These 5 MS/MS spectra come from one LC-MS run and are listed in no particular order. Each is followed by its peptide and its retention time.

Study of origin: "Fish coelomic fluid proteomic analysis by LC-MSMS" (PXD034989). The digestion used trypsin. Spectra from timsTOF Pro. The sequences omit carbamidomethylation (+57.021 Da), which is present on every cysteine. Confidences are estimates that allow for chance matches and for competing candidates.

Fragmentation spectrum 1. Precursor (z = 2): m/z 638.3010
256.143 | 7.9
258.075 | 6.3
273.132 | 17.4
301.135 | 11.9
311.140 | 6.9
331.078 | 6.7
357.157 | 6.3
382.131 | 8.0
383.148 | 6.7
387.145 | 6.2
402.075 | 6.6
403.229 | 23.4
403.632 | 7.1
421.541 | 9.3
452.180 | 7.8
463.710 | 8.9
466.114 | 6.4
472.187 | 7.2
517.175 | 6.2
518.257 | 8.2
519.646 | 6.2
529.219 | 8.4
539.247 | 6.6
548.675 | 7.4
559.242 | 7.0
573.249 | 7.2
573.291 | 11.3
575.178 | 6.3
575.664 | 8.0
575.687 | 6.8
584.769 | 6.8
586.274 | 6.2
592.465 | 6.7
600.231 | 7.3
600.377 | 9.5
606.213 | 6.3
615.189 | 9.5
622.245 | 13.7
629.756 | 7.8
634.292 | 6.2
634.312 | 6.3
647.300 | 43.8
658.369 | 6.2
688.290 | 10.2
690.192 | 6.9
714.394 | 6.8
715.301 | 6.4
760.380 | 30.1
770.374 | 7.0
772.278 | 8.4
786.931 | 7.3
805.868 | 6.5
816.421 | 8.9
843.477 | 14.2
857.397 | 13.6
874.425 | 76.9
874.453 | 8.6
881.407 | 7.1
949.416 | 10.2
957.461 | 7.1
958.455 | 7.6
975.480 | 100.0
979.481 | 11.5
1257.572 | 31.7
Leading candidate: NWTNIEDIDR
Confidence: confident, 99%
Annotation:
256.143 | 7.9 (n/a)
258.075 | 6.3 (n/a)
273.132 | 17.4 (a2)
301.135 | 11.9 (b2)
311.140 | 6.9 (n/a)
331.078 | 6.7 (n/a)
357.157 | 6.3 (n/a)
382.131 | 8.0 (n/a)
383.148 | 6.7 (n/a)
387.145 | 6.2 (n/a)
402.075 | 6.6 (n/a)
403.229 | 23.4 (y3)
403.632 | 7.1 (n/a)
421.541 | 9.3 (n/a)
452.180 | 7.8 (n/a)
463.710 | 8.9 (n/a)
466.114 | 6.4 (n/a)
472.187 | 7.2 (n/a)
517.175 | 6.2 (n/a)
518.257 | 8.2 (y4)
519.646 | 6.2 (n/a)
529.219 | 8.4 (n/a)
539.247 | 6.6 (n/a)
548.675 | 7.4 (n/a)
559.242 | 7.0 (n/a)
573.249 | 7.2 (n/a)
573.291 | 11.3 (n/a)
575.178 | 6.3 (n/a)
575.664 | 8.0 (n/a)
575.687 | 6.8 (n/a)
584.769 | 6.8 (n/a)
586.274 | 6.2 (n/a)
592.465 | 6.7 (n/a)
600.231 | 7.3 (n/a)
600.377 | 9.5 (n/a)
606.213 | 6.3 (n/a)
615.189 | 9.5 (n/a)
622.245 | 13.7 (n/a)
629.756 | 7.8 (n/a)
634.292 | 6.2 (n/a)
634.312 | 6.3 (n/a)
647.300 | 43.8 (y5)
658.369 | 6.2 (n/a)
688.290 | 10.2 (n/a)
690.192 | 6.9 (n/a)
714.394 | 6.8 (n/a)
715.301 | 6.4 (n/a)
760.380 | 30.1 (y6)
770.374 | 7.0 (n/a)
772.278 | 8.4 (n/a)
786.931 | 7.3 (n/a)
805.868 | 6.5 (n/a)
816.421 | 8.9 (n/a)
843.477 | 14.2 (n/a)
857.397 | 13.6 (y7-NH3)
874.425 | 76.9 (y7)
874.453 | 8.6 (n/a)
881.407 | 7.1 (n/a)
949.416 | 10.2 (n/a)
957.461 | 7.1 (y8-H2O)
958.455 | 7.6 (y8-NH3)
975.480 | 100.0 (y8)
979.481 | 11.5 (n/a)
1257.572 | 31.7 (n/a)
Recorded at 53.3 min

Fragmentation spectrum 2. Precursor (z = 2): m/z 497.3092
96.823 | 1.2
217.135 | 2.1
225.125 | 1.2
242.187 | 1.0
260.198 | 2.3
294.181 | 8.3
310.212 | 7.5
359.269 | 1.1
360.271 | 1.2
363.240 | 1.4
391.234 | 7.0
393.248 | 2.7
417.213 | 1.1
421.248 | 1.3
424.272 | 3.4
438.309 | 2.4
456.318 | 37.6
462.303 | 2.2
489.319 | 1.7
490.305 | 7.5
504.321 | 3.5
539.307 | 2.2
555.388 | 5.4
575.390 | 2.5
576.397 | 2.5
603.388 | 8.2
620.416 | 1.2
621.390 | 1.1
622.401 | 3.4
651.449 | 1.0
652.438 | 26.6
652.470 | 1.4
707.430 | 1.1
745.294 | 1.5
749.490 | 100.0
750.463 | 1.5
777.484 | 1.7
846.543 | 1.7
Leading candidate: FPPPVPVLK
Confidence: confident, 99%
Annotation:
96.823 | 1.2 (n/a)
217.135 | 2.1 (a2)
225.125 | 1.2 (n/a)
242.187 | 1.0 (y2-H2O)
260.198 | 2.3 (y2)
294.181 | 8.3 (int PPV)
310.212 | 7.5 (int PVL)
359.269 | 1.1 (y3)
360.271 | 1.2 (n/a)
363.240 | 1.4 (n/a)
391.234 | 7.0 (int PPPV)
393.248 | 2.7 (int PVPV)
417.213 | 1.1 (n/a)
421.248 | 1.3 (n/a)
424.272 | 3.4 (n/a)
438.309 | 2.4 (y4-H2O)
456.318 | 37.6 (y4)
462.303 | 2.2 (n/a)
489.319 | 1.7 (n/a)
490.305 | 7.5 (int PPVPV)
504.321 | 3.5 (n/a)
539.307 | 2.2 (n/a)
555.388 | 5.4 (y5)
575.390 | 2.5 (n/a)
576.397 | 2.5 (n/a)
603.388 | 8.2 (int PPVPVL)
620.416 | 1.2 (n/a)
621.390 | 1.1 (n/a)
622.401 | 3.4 (n/a)
651.449 | 1.0 (n/a)
652.438 | 26.6 (y6)
652.470 | 1.4 (n/a)
707.430 | 1.1 (n/a)
745.294 | 1.5 (n/a)
749.490 | 100.0 (y7)
750.463 | 1.5 (n/a)
777.484 | 1.7 (n/a)
846.543 | 1.7 (y8)
Recorded at 63.6 min

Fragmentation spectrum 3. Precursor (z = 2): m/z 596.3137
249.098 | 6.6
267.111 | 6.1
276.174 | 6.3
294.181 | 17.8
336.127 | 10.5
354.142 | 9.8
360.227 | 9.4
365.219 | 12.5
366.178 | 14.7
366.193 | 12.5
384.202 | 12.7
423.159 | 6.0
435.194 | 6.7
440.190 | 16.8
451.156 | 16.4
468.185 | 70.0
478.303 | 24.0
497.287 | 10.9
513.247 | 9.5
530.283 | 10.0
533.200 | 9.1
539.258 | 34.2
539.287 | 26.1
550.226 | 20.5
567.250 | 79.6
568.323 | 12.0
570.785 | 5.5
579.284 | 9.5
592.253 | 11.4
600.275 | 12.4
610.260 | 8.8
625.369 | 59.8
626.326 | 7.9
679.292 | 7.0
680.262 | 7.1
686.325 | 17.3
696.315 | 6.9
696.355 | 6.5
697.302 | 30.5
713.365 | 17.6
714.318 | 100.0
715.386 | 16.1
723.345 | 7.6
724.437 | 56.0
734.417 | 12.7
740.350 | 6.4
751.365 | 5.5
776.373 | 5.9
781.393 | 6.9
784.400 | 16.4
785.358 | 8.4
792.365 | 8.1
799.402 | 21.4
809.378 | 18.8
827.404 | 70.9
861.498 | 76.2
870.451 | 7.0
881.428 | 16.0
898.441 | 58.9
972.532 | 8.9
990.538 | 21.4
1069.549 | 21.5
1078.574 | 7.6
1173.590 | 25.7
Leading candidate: NSEHVFLAFK
Confidence: confident, 99%
Annotation:
249.098 | 6.6 (int EH-H2O)
267.111 | 6.1 (int EH)
276.174 | 6.3 (n/a)
294.181 | 17.8 (y2)
336.127 | 10.5 (int SEH-H2O)
354.142 | 9.8 (int SEH)
360.227 | 9.4 (int VFL)
365.219 | 12.5 (y3)
366.178 | 14.7 (int EHV)
366.193 | 12.5 (n/a)
384.202 | 12.7 (int HVF)
423.159 | 6.0 (n/a)
435.194 | 6.7 (n/a)
440.190 | 16.8 (a4)
451.156 | 16.4 (b4-NH3)
468.185 | 70.0 (b4)
478.303 | 24.0 (y4)
497.287 | 10.9 (int HVFL)
513.247 | 9.5 (int EHVF)
530.283 | 10.0 (y9-H2O²⁺)
533.200 | 9.1 (n/a)
539.258 | 34.2 (a5)
539.287 | 26.1 (y9²⁺)
550.226 | 20.5 (b5-NH3)
567.250 | 79.6 (b5)
568.323 | 12.0 (n/a)
570.785 | 5.5 (n/a)
579.284 | 9.5 (n/a)
592.253 | 11.4 (n/a)
600.275 | 12.4 (n/a)
610.260 | 8.8 (n/a)
625.369 | 59.8 (y5)
626.326 | 7.9 (n/a)
679.292 | 7.0 (n/a)
680.262 | 7.1 (n/a)
686.325 | 17.3 (a6)
696.315 | 6.9 (b6-H2O)
696.355 | 6.5 (n/a)
697.302 | 30.5 (b6-NH3)
713.365 | 17.6 (n/a)
714.318 | 100.0 (b6)
715.386 | 16.1 (n/a)
723.345 | 7.6 (n/a)
724.437 | 56.0 (y6)
734.417 | 12.7 (n/a)
740.350 | 6.4 (n/a)
751.365 | 5.5 (n/a)
776.373 | 5.9 (n/a)
781.393 | 6.9 (n/a)
784.400 | 16.4 (n/a)
785.358 | 8.4 (n/a)
792.365 | 8.1 (n/a)
799.402 | 21.4 (n/a)
809.378 | 18.8 (n/a)
827.404 | 70.9 (b7)
861.498 | 76.2 (y7)
870.451 | 7.0 (a8)
881.428 | 16.0 (b8-NH3)
898.441 | 58.9 (b8)
972.532 | 8.9 (y8-H2O)
990.538 | 21.4 (y8)
1069.549 | 21.5 (n/a)
1078.574 | 7.6 (n/a)
1173.590 | 25.7 (n/a)
Recorded at 42.2 min

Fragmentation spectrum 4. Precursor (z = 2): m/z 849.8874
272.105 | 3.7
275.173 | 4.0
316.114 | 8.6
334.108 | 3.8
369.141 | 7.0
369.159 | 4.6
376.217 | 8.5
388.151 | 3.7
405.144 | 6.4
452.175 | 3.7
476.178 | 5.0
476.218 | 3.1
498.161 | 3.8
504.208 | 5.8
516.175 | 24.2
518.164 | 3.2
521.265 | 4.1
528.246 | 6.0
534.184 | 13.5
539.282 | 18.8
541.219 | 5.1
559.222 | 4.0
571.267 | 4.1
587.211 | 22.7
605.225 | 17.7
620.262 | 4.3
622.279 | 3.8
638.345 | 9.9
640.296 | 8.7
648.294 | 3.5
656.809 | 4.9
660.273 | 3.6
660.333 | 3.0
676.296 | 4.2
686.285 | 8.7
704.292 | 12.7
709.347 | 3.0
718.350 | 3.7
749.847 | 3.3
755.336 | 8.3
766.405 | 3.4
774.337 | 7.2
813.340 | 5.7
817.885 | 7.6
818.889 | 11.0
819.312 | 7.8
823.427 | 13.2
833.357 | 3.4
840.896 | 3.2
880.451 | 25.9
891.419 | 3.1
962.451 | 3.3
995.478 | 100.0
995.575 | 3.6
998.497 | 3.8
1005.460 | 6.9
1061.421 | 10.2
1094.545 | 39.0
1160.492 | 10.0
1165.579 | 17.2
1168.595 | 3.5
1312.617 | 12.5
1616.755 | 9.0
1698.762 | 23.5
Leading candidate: EADAM[Oxidation]AVDGGQVYTAGK
Confidence: confident, 99%
Annotation:
272.105 | 3.7 (n/a)
275.173 | 4.0 (y3)
316.114 | 8.6 (b3)
334.108 | 3.8 (int DAM[Oxidation])
369.141 | 7.0 (b4-H2O)
369.159 | 4.6 (n/a)
376.217 | 8.5 (y4)
388.151 | 3.7 (n/a)
405.144 | 6.4 (int ADAM[Oxidation])
452.175 | 3.7 (n/a)
476.178 | 5.0 (n/a)
476.218 | 3.1 (n/a)
498.161 | 3.8 (n/a)
504.208 | 5.8 (n/a)
516.175 | 24.2 (b5-H2O)
518.164 | 3.2 (n/a)
521.265 | 4.1 (y5-H2O)
528.246 | 6.0 (n/a)
534.184 | 13.5 (b5)
539.282 | 18.8 (y5)
541.219 | 5.1 (n/a)
559.222 | 4.0 (n/a)
571.267 | 4.1 (n/a)
587.211 | 22.7 (b6-H2O)
605.225 | 17.7 (b6)
620.262 | 4.3 (n/a)
622.279 | 3.8 (n/a)
638.345 | 9.9 (y6)
640.296 | 8.7 (b7-CH4SO)
648.294 | 3.5 (y13-NH3²⁺)
656.809 | 4.9 (y13²⁺)
660.273 | 3.6 (n/a)
660.333 | 3.0 (n/a)
676.296 | 4.2 (a7)
686.285 | 8.7 (b7-H2O)
704.292 | 12.7 (b7)
709.347 | 3.0 (n/a)
718.350 | 3.7 (n/a)
749.847 | 3.3 (y15²⁺)
755.336 | 8.3 (n/a)
766.405 | 3.4 (y7)
774.337 | 7.2 (n/a)
813.340 | 5.7 (n/a)
817.885 | 7.6 (prec-CH4SO²⁺)
818.889 | 11.0 (n/a)
819.312 | 7.8 (b8)
823.427 | 13.2 (y8)
833.357 | 3.4 (n/a)
840.896 | 3.2 (n/a)
880.451 | 25.9 (y9)
891.419 | 3.1 (n/a)
962.451 | 3.3 (n/a)
995.478 | 100.0 (y10)
995.575 | 3.6 (n/a)
998.497 | 3.8 (n/a)
1005.460 | 6.9 (n/a)
1061.421 | 10.2 (b11)
1094.545 | 39.0 (y11)
1160.492 | 10.0 (b12)
1165.579 | 17.2 (y12)
1168.595 | 3.5 (n/a)
1312.617 | 12.5 (y13)
1616.755 | 9.0 (n/a)
1698.762 | 23.5 (prec)
Recorded at 31.7 min

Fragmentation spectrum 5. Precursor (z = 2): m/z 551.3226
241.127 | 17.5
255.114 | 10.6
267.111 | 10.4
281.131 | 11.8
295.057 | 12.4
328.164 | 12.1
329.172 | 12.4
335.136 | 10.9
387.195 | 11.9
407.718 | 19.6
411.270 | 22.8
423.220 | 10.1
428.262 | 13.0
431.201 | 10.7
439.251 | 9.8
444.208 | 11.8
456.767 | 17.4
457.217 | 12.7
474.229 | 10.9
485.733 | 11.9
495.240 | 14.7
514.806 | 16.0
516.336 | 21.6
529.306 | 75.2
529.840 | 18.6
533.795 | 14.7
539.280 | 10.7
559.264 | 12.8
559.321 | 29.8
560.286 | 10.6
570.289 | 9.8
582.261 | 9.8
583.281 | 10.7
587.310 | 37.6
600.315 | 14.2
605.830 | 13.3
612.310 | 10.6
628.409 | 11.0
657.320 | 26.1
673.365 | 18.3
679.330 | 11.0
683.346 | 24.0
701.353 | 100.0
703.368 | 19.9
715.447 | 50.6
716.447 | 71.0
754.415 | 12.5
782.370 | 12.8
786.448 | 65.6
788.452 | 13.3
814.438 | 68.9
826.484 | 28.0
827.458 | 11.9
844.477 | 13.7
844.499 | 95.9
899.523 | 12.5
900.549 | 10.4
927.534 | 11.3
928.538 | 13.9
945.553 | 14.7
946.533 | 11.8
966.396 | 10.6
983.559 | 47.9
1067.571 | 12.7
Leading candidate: TRESINIIR
Confidence: confident, 99%
Annotation:
241.127 | 17.5 (b2-NH3)
255.114 | 10.6 (n/a)
267.111 | 10.4 (n/a)
281.131 | 11.8 (n/a)
295.057 | 12.4 (n/a)
328.164 | 12.1 (n/a)
329.172 | 12.4 (n/a)
335.136 | 10.9 (n/a)
387.195 | 11.9 (b3)
407.718 | 19.6 (b7²⁺)
411.270 | 22.8 (n/a)
423.220 | 10.1 (n/a)
428.262 | 13.0 (n/a)
431.201 | 10.7 (n/a)
439.251 | 9.8 (n/a)
444.208 | 11.8 (int ESIN)
456.767 | 17.4 (n/a)
457.217 | 12.7 (n/a)
474.229 | 10.9 (b4)
485.733 | 11.9 (n/a)
495.240 | 14.7 (n/a)
514.806 | 16.0 (n/a)
516.336 | 21.6 (n/a)
529.306 | 75.2 (n/a)
529.840 | 18.6 (n/a)
533.795 | 14.7 (n/a)
539.280 | 10.7 (n/a)
559.264 | 12.8 (n/a)
559.321 | 29.8 (n/a)
560.286 | 10.6 (n/a)
570.289 | 9.8 (b5-NH3)
582.261 | 9.8 (n/a)
583.281 | 10.7 (n/a)
587.310 | 37.6 (b5)
600.315 | 14.2 (n/a)
605.830 | 13.3 (n/a)
612.310 | 10.6 (n/a)
628.409 | 11.0 (y5)
657.320 | 26.1 (n/a)
673.365 | 18.3 (n/a)
679.330 | 11.0 (n/a)
683.346 | 24.0 (b6-H2O)
701.353 | 100.0 (b6)
703.368 | 19.9 (n/a)
715.447 | 50.6 (y6)
716.447 | 71.0 (n/a)
754.415 | 12.5 (n/a)
782.370 | 12.8 (n/a)
786.448 | 65.6 (a7)
788.452 | 13.3 (n/a)
814.438 | 68.9 (b7)
826.484 | 28.0 (y7-H2O)
827.458 | 11.9 (y7-NH3)
844.477 | 13.7 (n/a)
844.499 | 95.9 (y7)
899.523 | 12.5 (a8)
900.549 | 10.4 (n/a)
927.534 | 11.3 (b8)
928.538 | 13.9 (n/a)
945.553 | 14.7 (n/a)
946.533 | 11.8 (n/a)
966.396 | 10.6 (n/a)
983.559 | 47.9 (y8-NH3)
1067.571 | 12.7 (n/a)
Recorded at 28.7 min